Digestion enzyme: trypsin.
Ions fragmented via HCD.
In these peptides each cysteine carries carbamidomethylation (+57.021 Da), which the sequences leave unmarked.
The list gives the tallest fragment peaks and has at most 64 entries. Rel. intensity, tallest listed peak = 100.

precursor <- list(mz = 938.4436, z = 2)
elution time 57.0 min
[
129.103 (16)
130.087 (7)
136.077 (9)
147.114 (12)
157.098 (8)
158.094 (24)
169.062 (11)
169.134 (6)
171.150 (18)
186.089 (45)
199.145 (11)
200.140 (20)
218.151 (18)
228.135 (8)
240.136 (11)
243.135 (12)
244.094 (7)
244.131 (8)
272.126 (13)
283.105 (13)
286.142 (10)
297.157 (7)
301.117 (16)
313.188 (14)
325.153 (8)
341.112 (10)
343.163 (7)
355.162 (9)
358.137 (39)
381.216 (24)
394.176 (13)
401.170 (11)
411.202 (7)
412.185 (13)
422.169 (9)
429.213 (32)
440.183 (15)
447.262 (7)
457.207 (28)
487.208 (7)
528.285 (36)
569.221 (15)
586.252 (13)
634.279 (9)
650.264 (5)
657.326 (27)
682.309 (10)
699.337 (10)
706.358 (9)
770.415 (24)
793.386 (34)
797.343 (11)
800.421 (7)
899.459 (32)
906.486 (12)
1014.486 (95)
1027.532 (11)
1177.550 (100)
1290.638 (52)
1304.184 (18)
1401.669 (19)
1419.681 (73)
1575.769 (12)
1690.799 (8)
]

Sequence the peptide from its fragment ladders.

The uncharged mass of the precursor at m/z 938.4436 (2+) is 1874.873 Da.

Reading the y ions from the C-terminus, with water plus a proton (19.018) as the start:
y1 147.114: +128.096 = K
y2 218.151: +71.037 = A
y3 381.216: +163.065 = Y
y4 528.285: +147.069 = F
y5 657.326: +129.041 = E
y6 770.415: +113.089 = L/I
y7 899.459: +129.044 = E
y8 1014.486: +115.027 = tentatively D
y9 1177.550: +163.064 = Y
y10 1290.638: +113.088 = L/I
y11 1419.681: +129.043 = E
y 1575.769: +156.088 = perhaps R, or G + V (order unknown)
y 1690.799: +115.030 = D
The whole peptide (MH+) lies 185.08 above the last y ion, matching perhaps A + N, or G + Q (order unknown)

b series (read from the N-terminus; start 1.007, a proton):
b2 186.089: +185.082 = perhaps A + N, or G + Q (order unknown)
b3 301.117: +115.028 = D
b4 358.137: +57.020 = G
b5 457.207: +99.070 = V
b6 586.252: +129.045 = E
b7 699.337: +113.085 = L/I

Putting the steps together: [gap 185.082]DGVELY[gap 115.027]ELEFYAK. This is not a full sequence. L = Leu or Ile.

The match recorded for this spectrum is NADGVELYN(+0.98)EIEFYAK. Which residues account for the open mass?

185.082 Da is NA, whose residues add up to 185.080.
115.027 Da is N(+0.98), whose residues add up to 115.027.
Whole peptide: calculated 1874.857 Da, measured 1874.873.

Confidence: almost certain
Annotation: 147.114 (y1); 218.151 (y2); 381.216 (y3); 528.285 (y4); 657.326 (y5); 770.415 (y6); 899.459 (y7); 1014.486 (y8); 1177.550 (y9); 1290.638 (y10); 1419.681 (y11); 1575.769 (y13); 1690.799 (y14); 186.089 (b2); 301.117 (b3); 358.137 (b4); 457.207 (b5); 586.252 (b6); 699.337 (b7); 129.103 (y1-H2O); 130.087 (y1-NH3); 200.140 (y2-H2O); 1401.669 (y11-H2O); 169.062 (b2-NH3); 283.105 (b3-H2O); 341.112 (b4-NH3); 440.183 (b5-NH3); 569.221 (b6-NH3); 682.309 (b7-NH3); 158.094 (a2); 429.213 (a5); 157.098 (internal-GV); 243.135 (internal-EL); 244.094 (internal-ADG); 272.126 (internal-DGV); 286.142 (internal-GVE); 343.163 (internal-ADGV); 401.170 (internal-DGVE); 487.208 (internal-N(+0.98)EIE); 136.077 (imm(Y))